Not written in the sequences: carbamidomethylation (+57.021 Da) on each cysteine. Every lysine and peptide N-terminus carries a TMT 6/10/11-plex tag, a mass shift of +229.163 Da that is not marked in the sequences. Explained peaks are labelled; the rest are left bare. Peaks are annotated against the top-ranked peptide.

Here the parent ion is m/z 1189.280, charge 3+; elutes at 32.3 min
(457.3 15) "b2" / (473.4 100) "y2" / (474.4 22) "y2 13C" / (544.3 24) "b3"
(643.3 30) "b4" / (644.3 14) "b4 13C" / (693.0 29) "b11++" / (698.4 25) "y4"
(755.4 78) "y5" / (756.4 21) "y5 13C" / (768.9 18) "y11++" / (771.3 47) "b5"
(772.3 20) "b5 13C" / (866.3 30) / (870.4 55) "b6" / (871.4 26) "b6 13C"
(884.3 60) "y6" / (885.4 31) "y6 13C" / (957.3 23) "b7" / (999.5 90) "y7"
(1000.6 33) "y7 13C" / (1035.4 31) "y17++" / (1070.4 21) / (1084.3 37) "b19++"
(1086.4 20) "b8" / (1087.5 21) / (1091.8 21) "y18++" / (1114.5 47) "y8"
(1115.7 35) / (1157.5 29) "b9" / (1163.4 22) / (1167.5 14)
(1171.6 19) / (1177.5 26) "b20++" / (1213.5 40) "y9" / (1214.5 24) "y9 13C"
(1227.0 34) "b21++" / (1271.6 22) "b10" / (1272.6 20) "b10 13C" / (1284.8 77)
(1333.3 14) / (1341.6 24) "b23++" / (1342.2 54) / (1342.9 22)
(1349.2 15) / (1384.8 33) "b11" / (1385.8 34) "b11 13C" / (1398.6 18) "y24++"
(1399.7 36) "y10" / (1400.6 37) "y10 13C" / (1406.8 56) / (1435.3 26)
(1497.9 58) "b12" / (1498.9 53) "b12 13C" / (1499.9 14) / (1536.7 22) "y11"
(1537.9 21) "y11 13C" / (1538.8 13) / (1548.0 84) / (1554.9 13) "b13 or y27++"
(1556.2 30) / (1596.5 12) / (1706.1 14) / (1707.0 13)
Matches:
1) NLSVQVSEANLIGTGTSEHWVDDEGPQPK - 0.99
Matched intensity: 71%; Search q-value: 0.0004; Protein: Neurogenic locus notch homolog protein 2 (NOTCH2, Q04721); Protein positions: 1739-1767; Protein's organism: Homo sapiens; Residues the ladder does not order: N1-L2, G13-E18, P26-Q27, P28-K29

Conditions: Sample: Homo sapiens. Digested with trypsin. The fragmentation method was CID. Low-resolution MS/MS; allow 0.5 m/z on fragment masses.